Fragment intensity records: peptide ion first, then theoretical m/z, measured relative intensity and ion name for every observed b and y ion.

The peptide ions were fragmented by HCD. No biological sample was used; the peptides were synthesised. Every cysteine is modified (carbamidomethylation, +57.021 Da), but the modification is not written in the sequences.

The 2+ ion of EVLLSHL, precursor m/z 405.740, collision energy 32
229.118 / 16 "b2";
269.161 / 72 "y2";
356.193 / 100 "y3";
469.277 / 77 "y4";
582.361 / 52 "y5"

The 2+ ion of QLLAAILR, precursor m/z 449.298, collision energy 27
175.119 / 10 "y1";
242.150 / 16 "b2";
272.184 / 2 "y5++";
288.203 / 13 "y2";
328.726 / 5 "y6++";
355.234 / 7 "b3";
401.287 / 25 "y3";
472.324 / 65 "y4";
543.361 / 94 "y5";
656.445 / 100 "y6";
769.529 / 8 "y7"

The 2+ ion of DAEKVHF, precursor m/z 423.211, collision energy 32
166.086 / 42 "y1";
187.071 / 46 "b2";
303.145 / 100 "y2";
316.114 / 5 "b3";
330.179 / 6 "y5++";
340.672 / 7 "b6++";
365.698 / 28 "y6++";
402.214 / 24 "y3";
444.209 / 6 "b4";
530.309 / 31 "y4";
543.277 / 14 "b5";
659.351 / 38 "y5";
680.336 / 12 "b6";
730.388 / 9 "y6"

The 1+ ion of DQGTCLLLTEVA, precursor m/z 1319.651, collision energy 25
675.277 / 42 "b6";
788.361 / 80 "b7";
901.445 / 100 "b8";
1002.492 / 54 "b9";
1131.535 / 69 "b10";
1230.604 / 49 "b11"

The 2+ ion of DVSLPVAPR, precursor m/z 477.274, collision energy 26
215.103 / 35 "b2";
270.169 / 47 "y5++";
272.172 / 3 "y2";
302.135 / 34 "b3";
326.711 / 6 "y6++";
343.209 / 4 "y3";
415.219 / 2 "b4";
442.277 / 3 "y4";
539.330 / 100 "y5";
652.414 / 5 "y6";
739.446 / 32 "y7"

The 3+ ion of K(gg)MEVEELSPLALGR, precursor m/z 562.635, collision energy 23
232.140 / 4 "y2";
313.703 / 89 "y6++";
345.224 / 6 "y3";
357.219 / 28 "y7++";
366.173 / 2 "b5++";
374.186 / 2 "b2";
413.761 / 2 "y8++";
416.262 / 14 "y4";
430.695 / 10 "b6++";
487.237 / 18 "b7++";
503.228 / 2 "b3";
529.346 / 9 "y5";
530.753 / 37 "b8++";
579.279 / 3 "b9++";
602.297 / 4 "b4";
626.398 / 100 "y6";
635.821 / 2 "b10++";
671.340 / 2 "b11++";
713.430 / 30 "y7";
731.339 / 7 "b5";
826.515 / 4 "y8";
860.382 / 38 "b6";
973.466 / 17 "b7";
1060.498 / 24 "b8"

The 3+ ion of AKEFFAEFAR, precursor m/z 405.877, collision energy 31
175.119 / 50 "y1";
197.116 / 5 "y3++";
200.139 / 9 "b2";
246.156 / 36 "y2";
312.163 / 2 "b5++";
329.182 / 9 "b3";
393.224 / 100 "y3";
476.250 / 21 "b4";
522.267 / 87 "y4";
593.304 / 50 "y5";
623.319 / 16 "b5";
694.356 / 6 "b6";
740.373 / 2 "y6"

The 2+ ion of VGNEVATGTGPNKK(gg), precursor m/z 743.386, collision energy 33
157.097 / 4 "b2";
261.156 / 15 "y1";
271.140 / 21 "b3";
389.251 / 17 "y2";
400.183 / 52 "b4";
499.251 / 11 "b5";
503.294 / 3 "y3";
543.799 / 1 "y10++";
570.288 / 6 "b6";
600.346 / 25 "y4";
657.368 / 38 "y5";
665.341 / 4 "y12++";
671.336 / 2 "b7";
693.852 / 2 "y13++";
728.357 / 3 "b8";
758.416 / 20 "y6";
815.437 / 50 "y7";
829.405 / 1 "b9";
916.485 / 61 "y8";
987.522 / 100 "y9";
1086.590 / 30 "y10";
1215.633 / 6 "y11";
1225.617 / 1 "b13";
1386.697 / 2 "y13"

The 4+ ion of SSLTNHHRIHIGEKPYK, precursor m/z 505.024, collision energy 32
147.113 / 27 "y1";
175.071 / 23 "b2";
204.118 / 4 "y3++";
310.176 / 8 "y2";
361.198 / 3 "y6++";
407.229 / 39 "y3";
432.902 / 3 "b11+++";
451.909 / 4 "b12+++";
494.924 / 3 "b13+++";
537.622 / 5 "b14+++";
569.973 / 7 "b15+++";
577.313 / 100 "y14+++";
592.308 / 4 "b10++";
615.008 / 81 "y15+++";
624.327 / 18 "b16+++";
640.305 / 4 "b6";
644.018 / 56 "y16+++";
648.850 / 3 "b11++";
664.366 / 7 "y5";
677.360 / 7 "b12++";
721.388 / 16 "y6";
741.882 / 14 "b13++";
805.929 / 11 "b14++";
865.466 / 5 "y14++"

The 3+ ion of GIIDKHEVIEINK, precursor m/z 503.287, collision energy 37
147.113 / 48 "y1";
171.113 / 44 "b2";
261.156 / 84 "y2";
284.197 / 3 "b3";
332.692 / 3 "b6++";
374.240 / 32 "y3";
397.214 / 15 "b7++";
399.224 / 2 "b4";
446.748 / 8 "b8++";
491.272 / 47 "y8++";
503.282 / 100 "y4";
555.319 / 19 "y9++";
567.811 / 5 "b10++";
612.833 / 22 "y10++";
616.366 / 32 "y5";
664.378 / 3 "b6";
669.375 / 21 "y11++";
715.435 / 23 "y6";
793.420 / 12 "b7";
844.477 / 30 "y7";
892.489 / 8 "b8";
981.536 / 29 "y8";
1134.615 / 2 "b10"

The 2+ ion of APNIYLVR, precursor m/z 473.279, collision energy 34
169.097 / 17 "b2";
175.119 / 47 "y1";
274.187 / 15 "y2";
283.140 / 14 "b3";
387.271 / 37 "y3";
396.224 / 4 "b4";
437.761 / 43 "y7++";
550.335 / 89 "y4";
663.419 / 57 "y5";
777.462 / 100 "y6";
874.515 / 10 "y7"

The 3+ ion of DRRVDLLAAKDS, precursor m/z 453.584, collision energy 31
106.050 / 11 "y1";
214.622 / 4 "b3++";
221.077 / 37 "y2";
264.156 / 9 "b4++";
321.670 / 99 "b5++";
349.172 / 7 "y3";
378.212 / 10 "b6++";
420.209 / 6 "y4";
428.236 / 1 "b3";
434.754 / 21 "b7++";
470.272 / 80 "b8++";
491.246 / 7 "y5";
505.791 / 100 "b9++";
569.838 / 89 "b10++";
604.330 / 3 "y6";
627.352 / 9 "b11++";
642.332 / 3 "b5";
717.414 / 6 "y7"